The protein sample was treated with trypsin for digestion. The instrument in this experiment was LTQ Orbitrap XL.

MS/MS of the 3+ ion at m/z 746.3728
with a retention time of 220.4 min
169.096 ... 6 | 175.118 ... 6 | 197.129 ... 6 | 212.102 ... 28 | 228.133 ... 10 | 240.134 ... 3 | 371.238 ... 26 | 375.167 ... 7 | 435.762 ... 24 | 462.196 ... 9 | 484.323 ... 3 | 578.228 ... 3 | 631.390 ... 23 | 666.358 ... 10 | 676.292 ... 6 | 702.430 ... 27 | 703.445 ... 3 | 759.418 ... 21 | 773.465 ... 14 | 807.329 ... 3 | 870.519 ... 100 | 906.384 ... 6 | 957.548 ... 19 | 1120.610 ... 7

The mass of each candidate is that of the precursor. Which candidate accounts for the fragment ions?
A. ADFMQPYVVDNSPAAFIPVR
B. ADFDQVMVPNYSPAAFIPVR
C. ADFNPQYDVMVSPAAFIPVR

Choice B, ADFDQVMVPNYSPAAFIPVR.

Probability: 99%
Peak identities:
169.096 → int PA
175.118 → y1
197.129 → int VP
212.102 → int PN
228.133 → int QV
240.134 → int PAA
371.238 → y3
375.167 → int PNY
435.762 → y8++
462.196 → int PNYS
484.323 → y4
631.390 → y5
666.358 → y12++
676.292 → b6
702.430 → y6
773.465 → y7
807.329 → b7
870.519 → y8
957.548 → y9
1120.610 → y10